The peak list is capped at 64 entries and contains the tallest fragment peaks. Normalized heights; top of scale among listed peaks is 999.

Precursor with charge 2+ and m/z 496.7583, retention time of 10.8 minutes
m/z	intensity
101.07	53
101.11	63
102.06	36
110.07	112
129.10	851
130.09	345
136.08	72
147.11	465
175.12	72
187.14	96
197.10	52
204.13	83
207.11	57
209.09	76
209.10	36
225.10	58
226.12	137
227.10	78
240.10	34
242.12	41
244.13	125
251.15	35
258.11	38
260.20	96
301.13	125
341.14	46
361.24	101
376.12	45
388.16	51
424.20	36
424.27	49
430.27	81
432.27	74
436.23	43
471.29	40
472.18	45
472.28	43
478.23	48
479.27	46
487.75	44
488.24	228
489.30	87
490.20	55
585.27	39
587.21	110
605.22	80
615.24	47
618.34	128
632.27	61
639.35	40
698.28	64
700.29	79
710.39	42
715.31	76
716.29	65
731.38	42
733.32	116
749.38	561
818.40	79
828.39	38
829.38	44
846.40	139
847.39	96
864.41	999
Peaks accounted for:
ion	m/z
y1 +K	147.11
y2 +I	260.20
y3 +T	361.24
y4 +Q	489.30
y5 +E	618.34
y6 +M	749.38
y7 +N[Deamidated]	864.41
b2 +KN[Deamidated]	244.13
b5 +MEQ	632.27
b6 +T	733.32
b7 +I	846.40
y1-H2O	129.10
y1-NH3	130.09
y4-H2O	471.29
y4-NH3	472.28
y6-H2O	731.38
y7-NH3	847.39
y7-NH3(2+)	424.20
b2-H2O	226.12
b2-NH3	227.10
b5-NH3	615.24
b6-H2O	715.31
b6-NH3	716.29
b7-H2O	828.39
b7-NH3	829.38
a1	101.11
a7	818.40
prec-H2O(2+)	487.75
prec-NH3(2+)	488.24
internal EQ-H2O	240.10
internal EQ	258.11
internal N[Deamidated]ME	376.12
internal MEQT	490.20
immonium Q	101.07
immonium E	102.06
ID: KN[Deamidated]MEQTIK - 99%
PTMs: deamidation on N2 | Theoretical neutral mass: 991.5008 Da | Mass error: +1.2 ppm | Share of listed intensity explained: 75% | Backbone bonds with an ion: 7 of 7 | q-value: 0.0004 | Observed mass: 991.502 Da | Order taken from the database: none

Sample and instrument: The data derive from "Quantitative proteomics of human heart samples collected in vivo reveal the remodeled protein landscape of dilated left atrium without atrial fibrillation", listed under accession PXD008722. The sample comes from Homo sapiens. Recorded for this sample: material: right atrium biopsy; clinical group: mitral valve regurgitation; fraction: 8. enzyme=trypsin. These are HCD spectra acquired on Q Exactive.